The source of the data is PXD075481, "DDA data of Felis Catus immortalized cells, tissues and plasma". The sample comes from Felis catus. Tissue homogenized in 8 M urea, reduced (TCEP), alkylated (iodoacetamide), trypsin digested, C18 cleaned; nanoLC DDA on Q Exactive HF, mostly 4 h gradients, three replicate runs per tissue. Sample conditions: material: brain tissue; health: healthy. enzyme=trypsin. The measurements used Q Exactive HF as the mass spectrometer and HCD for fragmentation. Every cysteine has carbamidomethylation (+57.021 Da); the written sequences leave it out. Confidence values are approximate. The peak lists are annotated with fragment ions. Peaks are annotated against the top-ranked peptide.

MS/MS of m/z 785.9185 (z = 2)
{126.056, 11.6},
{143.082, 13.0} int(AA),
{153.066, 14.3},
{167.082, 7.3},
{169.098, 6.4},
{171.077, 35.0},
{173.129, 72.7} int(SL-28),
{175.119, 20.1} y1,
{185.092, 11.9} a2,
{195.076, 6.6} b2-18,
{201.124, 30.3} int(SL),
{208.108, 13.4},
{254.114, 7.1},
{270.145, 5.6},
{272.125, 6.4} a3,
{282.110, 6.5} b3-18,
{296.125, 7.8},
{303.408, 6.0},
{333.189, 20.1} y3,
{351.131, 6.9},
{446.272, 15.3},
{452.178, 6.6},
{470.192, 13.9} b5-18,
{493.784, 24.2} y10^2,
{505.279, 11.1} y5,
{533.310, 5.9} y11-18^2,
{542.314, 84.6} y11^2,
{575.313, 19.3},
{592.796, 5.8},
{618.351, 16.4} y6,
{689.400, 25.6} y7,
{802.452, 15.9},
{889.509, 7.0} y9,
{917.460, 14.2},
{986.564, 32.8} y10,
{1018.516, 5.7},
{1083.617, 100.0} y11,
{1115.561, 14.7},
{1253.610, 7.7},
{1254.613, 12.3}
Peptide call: (-17.03)-QTSSTPPSLALTAASR 99%
Elemental formula: C66H111N19O25; Explained intensity: 68%; Taxon: Felis catus; Measured neutral mass: 1569.822 Da